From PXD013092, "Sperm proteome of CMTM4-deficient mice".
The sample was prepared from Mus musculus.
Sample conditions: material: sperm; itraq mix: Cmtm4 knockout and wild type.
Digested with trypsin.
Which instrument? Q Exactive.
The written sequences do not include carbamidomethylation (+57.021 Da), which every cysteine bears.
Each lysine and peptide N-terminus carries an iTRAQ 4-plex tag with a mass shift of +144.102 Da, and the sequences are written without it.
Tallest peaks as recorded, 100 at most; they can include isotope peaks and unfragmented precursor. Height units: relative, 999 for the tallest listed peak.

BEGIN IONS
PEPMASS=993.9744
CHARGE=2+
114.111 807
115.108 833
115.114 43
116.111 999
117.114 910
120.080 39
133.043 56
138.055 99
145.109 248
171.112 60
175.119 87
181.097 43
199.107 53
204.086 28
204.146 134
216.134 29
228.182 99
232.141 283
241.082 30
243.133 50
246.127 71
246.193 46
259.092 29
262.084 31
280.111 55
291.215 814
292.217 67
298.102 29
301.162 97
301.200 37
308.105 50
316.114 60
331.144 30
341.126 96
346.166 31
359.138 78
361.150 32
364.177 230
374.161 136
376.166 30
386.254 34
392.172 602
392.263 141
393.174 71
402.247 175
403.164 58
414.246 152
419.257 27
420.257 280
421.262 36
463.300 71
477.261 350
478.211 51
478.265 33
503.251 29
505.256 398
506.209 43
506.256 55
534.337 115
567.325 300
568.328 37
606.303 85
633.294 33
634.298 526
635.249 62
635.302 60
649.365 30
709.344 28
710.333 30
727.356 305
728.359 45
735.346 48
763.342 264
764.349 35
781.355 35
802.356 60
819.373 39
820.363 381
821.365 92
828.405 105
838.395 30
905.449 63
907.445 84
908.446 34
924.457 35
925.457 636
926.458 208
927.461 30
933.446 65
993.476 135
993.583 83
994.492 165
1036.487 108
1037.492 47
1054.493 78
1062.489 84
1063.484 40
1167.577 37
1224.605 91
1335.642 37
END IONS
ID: SCLEEGLEPTCFEK (prob. 0.99)
Modified residues: only the fixed ones | Monoisotopic mass: 1985.9318 Da | Precursor error: +1.2 ppm | Share of listed intensity explained: 87% | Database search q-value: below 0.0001 | Protein's organism: Mus musculus | Measured neutral mass: 1985.934 Da | Order taken from the database: none
Ions assigned: 116.11 = reporter ion; 117.11 = reporter ion; 115.11 = reporter ion; 291.22 = y1; 114.11 = reporter ion; 925.46 = y6; 392.17 = b2; 634.30 = b4; 505.26 = b3; 820.36 = b6; 477.26 = a3; 727.36 = y4; 567.33 = y3; 232.14 = b1; 420.26 = y2; 763.34 = b5; 145.11 = cleaved tag; 364.18 = a2; 926.46 = y6 13C; 402.25 = y2-H2O; 374.16 = b2-H2O; 204.15 = a1; 1036.49 = y7-H2O; 828.41 = y5; 341.13 = int PTC-H2O; 821.37 = b6 13C; 1224.61 = y9; 606.30 = a4; 907.45 = y6-H2O; 1062.49 = b8; 1054.49 = y7; 359.14 = int PTC; 393.17 = b2 13C; 292.22 = y1 13C; 933.45 = b7; 905.45 = a7; 635.25 = int PTCFE; 635.30 = b4 13C; 171.11 = int GL; 316.11 = int EEG; 802.36 = b6-H2O; 403.16 = int CLE; 133.04 = imm(C(cam)); 280.11 = int CF-CO; 506.26 = b3 13C; 199.11 = int PT; 308.11 = int CF; 243.13 = int LE; 735.35 = a5; 1037.49 = y7-H2O 13C; 728.36 = y4 13C; 506.21 = int PTCF; 115.11 = reporter ion; 181.10 = int PT-H2O; 1063.48 = b8 13C; 120.08 = imm(F); 1167.58 = y8; 1335.64 = y10-H2O; 568.33 = y3 13C; 421.26 = y2 13C; 764.35 = b5 13C; 908.45 = y6-H2O 13C; 478.27 = a3 13C; 262.08 = int TC; 241.08 = int EE-H2O; 927.46 = y6 13C2; 710.33 = y4-NH3; 259.09 = int EE; 298.10 = int EEG-H2O; 709.34 = y4-H2O